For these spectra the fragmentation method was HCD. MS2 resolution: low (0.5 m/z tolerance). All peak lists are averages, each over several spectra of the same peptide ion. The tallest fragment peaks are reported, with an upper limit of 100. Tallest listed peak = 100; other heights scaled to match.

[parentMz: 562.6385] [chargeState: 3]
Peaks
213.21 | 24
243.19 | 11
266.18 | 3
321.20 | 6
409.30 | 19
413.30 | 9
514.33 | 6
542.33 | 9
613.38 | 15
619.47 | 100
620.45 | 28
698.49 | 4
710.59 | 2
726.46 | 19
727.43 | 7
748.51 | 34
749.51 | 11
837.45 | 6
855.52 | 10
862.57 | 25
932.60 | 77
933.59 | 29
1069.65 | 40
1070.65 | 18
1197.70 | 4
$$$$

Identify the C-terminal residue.
Arginine (R).

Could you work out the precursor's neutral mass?
With 1.00728 as the proton mass, (m/z − 1.00728) × 3 = 1684.894 Da.

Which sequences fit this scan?
VLEFQHALEPLAYR (0.99)

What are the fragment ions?
213.21,b2
321.20,y2-17
409.30,y3
413.30,b7^2
619.47,y5
620.45,y5 iso1
726.46,a6
748.51,y6
749.51,y6 iso1
932.60,y8
933.59,y8 iso1
1069.65,y9
1070.65,y9 iso1
1197.70,y10

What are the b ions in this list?
b2 and b7.

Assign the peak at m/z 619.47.
Ion: y5. m/z: 619.47. Corresponds to the last 5 residues (PLAYR), charge 1+.

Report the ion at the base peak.
The peak at m/z 619.47 belongs to y5, i.e. the last 5 residues (PLAYR), charge 1+.

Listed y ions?
y3, y5, y6, y8, y9 and y10.